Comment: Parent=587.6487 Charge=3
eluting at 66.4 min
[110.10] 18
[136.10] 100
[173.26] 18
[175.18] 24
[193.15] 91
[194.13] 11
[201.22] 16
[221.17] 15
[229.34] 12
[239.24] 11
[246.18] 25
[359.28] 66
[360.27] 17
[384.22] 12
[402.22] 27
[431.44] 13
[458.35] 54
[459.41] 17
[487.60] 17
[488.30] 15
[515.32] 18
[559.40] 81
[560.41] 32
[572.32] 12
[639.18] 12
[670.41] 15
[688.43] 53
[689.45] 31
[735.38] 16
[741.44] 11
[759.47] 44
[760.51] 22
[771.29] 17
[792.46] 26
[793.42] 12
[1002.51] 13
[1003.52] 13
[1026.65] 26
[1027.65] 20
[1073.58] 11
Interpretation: GYYTHIGPLAETVIAR
Conf.: 0.99
Calculated monoisotopic mass: 1759.9257 Da; Error: -0.8 ppm; Intensity explained: 80%; Backbone bonds with an ion: 12 of 15; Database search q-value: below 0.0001; Protein: Putative GCN5-related N-acetyltransferase (SPN3US_0104, G5DEJ7); Measured neutral mass: 1759.924 Da
Ion assignments:
[110.10] 18 "H immonium"
[136.10] 100 "Y immonium"
[173.26] 18 "?"
[175.18] 24 "y1"
[193.15] 91 "a2"
[194.13] 11 "?"
[201.22] 16 "?"
[221.17] 15 "b2"
[229.34] 12 "?"
[239.24] 11 "?"
[246.18] 25 "y2"
[359.28] 66 "y3"
[360.27] 17 "y3 isotope"
[384.22] 12 "b3"
[402.22] 27 "?"
[431.44] 13 "?"
[458.35] 54 "y4"
[459.41] 17 "y4 isotope"
[487.60] 17 "?"
[488.30] 15 "?"
[515.32] 18 "?"
[559.40] 81 "y5"
[560.41] 32 "y5 isotope"
[572.32] 12 "?"
[639.18] 12 "y12^2"
[670.41] 15 "y6-H2O"
[688.43] 53 "y6"
[689.45] 31 "?"
[735.38] 16 "b6"
[741.44] 11 "y7-H2O"
[759.47] 44 "y7"
[760.51] 22 "y7 isotope"
[771.29] 17 "y14^2"
[792.46] 26 "b7"
[793.42] 12 "b7 isotope"
[1002.51] 13 "b9"
[1003.52] 13 "?"
[1026.65] 26 "y10"
[1027.65] 20 "y10 isotope"
[1073.58] 11 "b10"

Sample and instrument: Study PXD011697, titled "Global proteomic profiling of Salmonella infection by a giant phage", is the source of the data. Sample from Salmonella phage SPN3US. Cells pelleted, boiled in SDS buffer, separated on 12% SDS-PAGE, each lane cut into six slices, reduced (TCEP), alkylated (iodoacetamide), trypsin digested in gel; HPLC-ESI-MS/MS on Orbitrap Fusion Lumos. Sample details: material: cells; medium: M9CA medium with glucose. The digesting enzyme was trypsin. Data were collected on Orbitrap Fusion Lumos. Fragment m/z values are accurate only to about 0.5.